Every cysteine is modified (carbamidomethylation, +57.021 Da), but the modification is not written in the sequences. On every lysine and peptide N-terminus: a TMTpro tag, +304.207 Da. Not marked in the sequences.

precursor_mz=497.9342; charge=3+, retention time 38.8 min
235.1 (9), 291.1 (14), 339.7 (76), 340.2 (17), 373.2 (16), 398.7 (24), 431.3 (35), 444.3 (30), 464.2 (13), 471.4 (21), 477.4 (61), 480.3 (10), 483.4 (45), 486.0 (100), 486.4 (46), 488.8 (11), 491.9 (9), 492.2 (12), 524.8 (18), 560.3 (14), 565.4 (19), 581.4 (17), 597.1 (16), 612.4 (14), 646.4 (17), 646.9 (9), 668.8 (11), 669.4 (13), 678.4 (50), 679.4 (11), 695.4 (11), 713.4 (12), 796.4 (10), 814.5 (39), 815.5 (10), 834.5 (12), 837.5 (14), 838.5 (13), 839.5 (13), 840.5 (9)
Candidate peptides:
- SGYTTPHAPTR | confident
Modifications: only the fixed ones
Calculated monoisotopic mass: 1490.7802 Da
Matched intensity: 41%
Cleavages seen: 6 of 10
Protein: ATP-grasp domain-containing protein (KY5_4723, A0A291QDG3)
Species: Streptomyces formicae
Neutral mass: 1490.781 Da
Residues whose order the peaks leave open: S1-Y3, P9-R11
Marked peaks: 373.2 = y3 | 444.3 = y4 | 581.4 = y5 | 291.1 = y5(2+) | 678.4 = y6 | 339.7 = y6(2+) | 612.4 = b3 | 713.4 = b4 | 814.5 = b5 | 524.8 = b7(2+) | 560.3 = b8(2+) | 431.3 = b2-18 | 492.2 = p-18(3+) | 679.4 = y6+i | 815.5 = b5+i

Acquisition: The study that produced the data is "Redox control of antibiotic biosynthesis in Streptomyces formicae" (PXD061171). Taxon: Streptomyces formicae. Sample conditions: material: whole-cell biomass; medium: SFM agar; time: 5 days growth. The digest was prepared with trypsin. The fragmentation method was CID, and the measurements were made on Orbitrap Eclipse. Expect fragment mass errors of up to 0.5 m/z.